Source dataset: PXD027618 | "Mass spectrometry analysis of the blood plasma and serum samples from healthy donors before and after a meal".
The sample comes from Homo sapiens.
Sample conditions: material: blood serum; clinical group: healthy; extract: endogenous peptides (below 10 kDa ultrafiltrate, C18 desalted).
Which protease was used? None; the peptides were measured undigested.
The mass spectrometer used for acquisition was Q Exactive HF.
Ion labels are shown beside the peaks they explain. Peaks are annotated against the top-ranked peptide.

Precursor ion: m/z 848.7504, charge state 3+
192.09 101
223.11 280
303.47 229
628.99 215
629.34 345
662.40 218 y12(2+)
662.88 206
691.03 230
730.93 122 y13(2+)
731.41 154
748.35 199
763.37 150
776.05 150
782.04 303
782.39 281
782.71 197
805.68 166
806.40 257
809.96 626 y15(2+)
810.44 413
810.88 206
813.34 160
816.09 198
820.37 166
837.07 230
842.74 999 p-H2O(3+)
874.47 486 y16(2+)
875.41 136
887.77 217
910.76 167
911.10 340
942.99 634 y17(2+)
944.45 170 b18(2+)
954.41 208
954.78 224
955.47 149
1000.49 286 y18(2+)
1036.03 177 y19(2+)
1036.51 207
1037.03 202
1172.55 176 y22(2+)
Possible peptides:
1. EAGSEADHEGTHSTKRGHAKSRPV: 90%
Mods: none
Formula: C103H166N38O38
Matched intensity: 37%
Bonds covered: 9 of 23
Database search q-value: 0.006
From protein: Fibrinogen alpha chain (FGA, P02671)
Position in protein: 606-629
Species: Homo sapiens
Order not fixed by the main ion series: E1-A2, G3-E5, G10-T11, S13-H18, A19-V24